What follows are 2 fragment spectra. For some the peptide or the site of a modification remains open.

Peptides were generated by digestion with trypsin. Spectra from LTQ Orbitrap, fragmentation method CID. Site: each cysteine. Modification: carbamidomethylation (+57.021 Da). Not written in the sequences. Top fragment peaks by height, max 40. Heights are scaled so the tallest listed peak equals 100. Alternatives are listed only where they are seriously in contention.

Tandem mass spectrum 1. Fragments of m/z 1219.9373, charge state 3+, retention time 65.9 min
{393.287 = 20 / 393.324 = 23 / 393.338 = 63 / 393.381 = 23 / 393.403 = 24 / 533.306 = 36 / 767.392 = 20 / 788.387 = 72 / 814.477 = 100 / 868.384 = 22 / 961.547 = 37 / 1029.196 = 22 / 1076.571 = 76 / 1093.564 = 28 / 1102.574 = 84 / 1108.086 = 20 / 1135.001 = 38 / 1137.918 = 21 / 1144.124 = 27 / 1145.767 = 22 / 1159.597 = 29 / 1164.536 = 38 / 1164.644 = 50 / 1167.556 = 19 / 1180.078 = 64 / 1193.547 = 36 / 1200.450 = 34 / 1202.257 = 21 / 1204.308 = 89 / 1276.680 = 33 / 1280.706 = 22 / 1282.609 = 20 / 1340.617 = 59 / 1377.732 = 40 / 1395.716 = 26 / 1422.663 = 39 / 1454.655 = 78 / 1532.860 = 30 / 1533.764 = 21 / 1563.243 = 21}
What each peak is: no ion series assigned
Candidate sequences: no peptide assigned

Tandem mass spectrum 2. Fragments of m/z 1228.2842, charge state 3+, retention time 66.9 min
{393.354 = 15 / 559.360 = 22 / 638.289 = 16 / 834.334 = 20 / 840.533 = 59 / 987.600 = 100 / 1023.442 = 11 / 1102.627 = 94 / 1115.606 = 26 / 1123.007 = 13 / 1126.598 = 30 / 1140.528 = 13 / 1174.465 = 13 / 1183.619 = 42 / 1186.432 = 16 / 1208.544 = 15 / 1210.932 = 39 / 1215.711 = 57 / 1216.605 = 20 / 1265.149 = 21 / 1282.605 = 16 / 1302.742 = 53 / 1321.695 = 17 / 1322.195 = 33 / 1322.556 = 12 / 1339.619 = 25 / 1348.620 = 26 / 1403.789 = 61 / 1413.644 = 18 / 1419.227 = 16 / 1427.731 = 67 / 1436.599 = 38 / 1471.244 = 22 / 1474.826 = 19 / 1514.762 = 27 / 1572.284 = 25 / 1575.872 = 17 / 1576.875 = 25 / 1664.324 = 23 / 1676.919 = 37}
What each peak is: no ion series assigned
Candidate sequences: no confident match